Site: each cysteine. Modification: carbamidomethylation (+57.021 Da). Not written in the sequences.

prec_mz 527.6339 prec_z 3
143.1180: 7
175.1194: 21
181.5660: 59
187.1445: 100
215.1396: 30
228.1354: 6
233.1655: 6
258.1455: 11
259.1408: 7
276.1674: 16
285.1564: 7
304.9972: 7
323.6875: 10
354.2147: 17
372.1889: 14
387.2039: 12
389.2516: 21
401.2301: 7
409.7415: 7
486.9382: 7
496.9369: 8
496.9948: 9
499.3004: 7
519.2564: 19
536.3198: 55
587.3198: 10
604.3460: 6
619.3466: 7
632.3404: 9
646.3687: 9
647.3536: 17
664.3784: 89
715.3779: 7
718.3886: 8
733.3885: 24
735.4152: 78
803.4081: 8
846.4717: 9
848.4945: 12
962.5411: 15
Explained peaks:
175.1194 y1+
276.1674 y2+
389.2516 y3+
536.3198 y4+
664.3784 y5+
735.4152 y6+
848.4945 y7+
962.5411 y8+
215.1396 b2+
619.3466 b5+
733.3885 b6+
846.4717 b7+
259.1408 y2-NH3+
646.3687 y5-H2O+
647.3536 y5-NH3+
323.6875 y5-H2O++
718.3886 y6-NH3+
715.3779 b6-H2O+
187.1445 a2+
228.1354 int(NI)
258.1455 int(SK[Acetyl])
285.1564 int(K[Acetyl]N)
372.1889 int(SK[Acetyl]N)
519.2564 int(FSK[Acetyl]N)
143.1180 imm K(ac)
What it could be:
- TLFSK[Acetyl]NIAQFLTR: 0.98
Chemical formula: C73H117N19O20 | Calculated monoisotopic mass: 1579.8722 Da | Precursor mass error: +4.8 ppm | Share of listed intensity explained: 77% | Backbone bonds with an ion: 9 of 12 | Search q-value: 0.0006 | Observed mass: 1579.880 Da

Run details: The sample comes from Saccharomyces cerevisiae. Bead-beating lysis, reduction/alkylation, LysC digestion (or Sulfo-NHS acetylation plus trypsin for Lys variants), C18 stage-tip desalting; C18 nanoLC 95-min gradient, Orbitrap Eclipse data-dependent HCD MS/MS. Conditions of this sample: material: cells; medium: medium lacking leucine and uracil. Proteins were subjected to digestion with trypsin. Instrument: Orbitrap Eclipse, HCD.